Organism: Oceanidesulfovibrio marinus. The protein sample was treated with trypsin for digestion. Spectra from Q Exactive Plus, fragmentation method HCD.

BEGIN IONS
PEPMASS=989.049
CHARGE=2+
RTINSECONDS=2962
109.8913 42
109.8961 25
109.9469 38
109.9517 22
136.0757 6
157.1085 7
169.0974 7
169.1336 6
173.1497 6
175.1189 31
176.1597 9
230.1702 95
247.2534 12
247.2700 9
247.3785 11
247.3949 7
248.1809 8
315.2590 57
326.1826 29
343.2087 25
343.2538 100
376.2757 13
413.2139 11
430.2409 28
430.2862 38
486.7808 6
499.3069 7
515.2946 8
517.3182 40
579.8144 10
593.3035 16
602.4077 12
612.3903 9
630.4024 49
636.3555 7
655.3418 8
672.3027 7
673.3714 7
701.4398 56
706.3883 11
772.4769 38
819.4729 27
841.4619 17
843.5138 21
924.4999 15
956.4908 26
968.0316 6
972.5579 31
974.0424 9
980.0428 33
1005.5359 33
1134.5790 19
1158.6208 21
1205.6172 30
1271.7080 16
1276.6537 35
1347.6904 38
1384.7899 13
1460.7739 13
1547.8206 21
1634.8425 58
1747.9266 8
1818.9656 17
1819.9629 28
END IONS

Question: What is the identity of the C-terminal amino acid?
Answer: It is arginine (R).

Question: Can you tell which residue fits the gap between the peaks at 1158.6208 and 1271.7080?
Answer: The separation is 113.0872, consistent with leucine or isoleucine (L/I) at residue mass 113.0841.

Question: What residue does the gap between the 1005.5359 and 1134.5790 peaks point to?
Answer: Delta = 129.0431; match: glutamate (E) (residue mass 129.0426).

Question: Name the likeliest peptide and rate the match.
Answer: [TMT6plex]-ISSLAAAEGELLYSPAR
ID confidence: 99%

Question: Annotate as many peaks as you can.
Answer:
* 136.08 = Y immonium
* 157.11 = y1-H2O
* 169.10 = internal PA
* 175.12 = y1
* 230.17 = whole tag
* 315.26 = a1
* 326.18 = y3-NH3
* 343.21 = y3
* 343.25 = b1
* 413.21 = y4-NH3
* 430.24 = y4
* 430.29 = b2
* 499.31 = b3-H2O
* 517.32 = b3
* 593.30 = y5
* 602.41 = a4
* 612.39 = b4-H2O
* 630.40 = b4
* 701.44 = b5
* 706.39 = y6
* 772.48 = b6
* 819.47 = y7
* 843.51 = b7
* 972.56 = b8
* 980.04 = precursor-H2O++
* 1005.54 = y9
* 1134.58 = y10
* 1158.62 = b10
* 1205.62 = y11
* 1271.71 = b11
* 1276.65 = y12
* 1347.69 = y13
* 1384.79 = b12
* 1460.77 = y14
* 1634.84 = y16

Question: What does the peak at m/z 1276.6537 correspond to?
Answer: The ion y12 gives the peak at m/z 1276.6537; it corresponds to the last 12 residues (AAEGELLYSPAR), charge 1+.

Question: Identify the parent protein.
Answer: Molybdopterin oxidoreductase (DQK91_01690, A0A6P1ZMU5), residues 91 to 107 (other genes whose proteins hold it: 1).

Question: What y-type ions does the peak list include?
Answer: y1, y3, y4, y5, y6, y7, y9, y10, y11, y12, y13, y14 and y16.